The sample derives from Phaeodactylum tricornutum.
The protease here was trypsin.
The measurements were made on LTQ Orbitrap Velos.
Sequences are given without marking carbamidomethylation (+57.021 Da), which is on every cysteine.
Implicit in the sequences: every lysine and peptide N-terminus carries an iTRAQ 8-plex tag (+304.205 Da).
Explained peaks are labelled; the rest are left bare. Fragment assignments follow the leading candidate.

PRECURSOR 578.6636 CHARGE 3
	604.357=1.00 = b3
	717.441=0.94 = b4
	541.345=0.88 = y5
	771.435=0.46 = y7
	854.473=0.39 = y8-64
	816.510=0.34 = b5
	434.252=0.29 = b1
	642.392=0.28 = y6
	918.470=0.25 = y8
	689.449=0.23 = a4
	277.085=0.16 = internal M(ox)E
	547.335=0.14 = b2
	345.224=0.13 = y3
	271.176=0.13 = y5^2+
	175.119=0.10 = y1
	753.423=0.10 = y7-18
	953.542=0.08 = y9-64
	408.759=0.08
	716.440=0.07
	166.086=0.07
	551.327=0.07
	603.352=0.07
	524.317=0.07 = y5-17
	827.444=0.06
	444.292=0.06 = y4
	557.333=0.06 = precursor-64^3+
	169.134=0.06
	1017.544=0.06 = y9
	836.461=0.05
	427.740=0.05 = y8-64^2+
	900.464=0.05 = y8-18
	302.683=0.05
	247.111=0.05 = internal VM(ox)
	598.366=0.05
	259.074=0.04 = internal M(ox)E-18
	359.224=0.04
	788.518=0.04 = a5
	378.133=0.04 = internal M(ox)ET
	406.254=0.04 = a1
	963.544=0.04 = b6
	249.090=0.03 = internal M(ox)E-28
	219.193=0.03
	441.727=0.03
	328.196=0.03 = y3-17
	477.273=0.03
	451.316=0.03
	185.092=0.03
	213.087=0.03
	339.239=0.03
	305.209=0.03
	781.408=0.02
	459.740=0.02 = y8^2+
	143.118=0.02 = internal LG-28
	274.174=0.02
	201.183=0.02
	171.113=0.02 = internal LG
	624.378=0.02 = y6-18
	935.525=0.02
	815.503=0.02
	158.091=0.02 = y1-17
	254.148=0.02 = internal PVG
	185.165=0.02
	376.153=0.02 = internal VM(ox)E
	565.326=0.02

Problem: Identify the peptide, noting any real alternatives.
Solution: ELGLVM(ox)ETPVGIR 99%

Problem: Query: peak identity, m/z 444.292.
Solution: m/z 444.292 is assigned as y4, that is, the last 4 residues (VGIR), charge 1+.

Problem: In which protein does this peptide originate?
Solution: Redoxin domain-containing protein (PTTT1_LOCUS50200, A0A8J9TMU1), residues 26 to 38.

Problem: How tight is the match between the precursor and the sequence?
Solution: From the calculated m/z, 578.6639, an error of -0.6 ppm follows.

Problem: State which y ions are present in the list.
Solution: y1, y3, y4, y5, y6, y7, y8 and y9.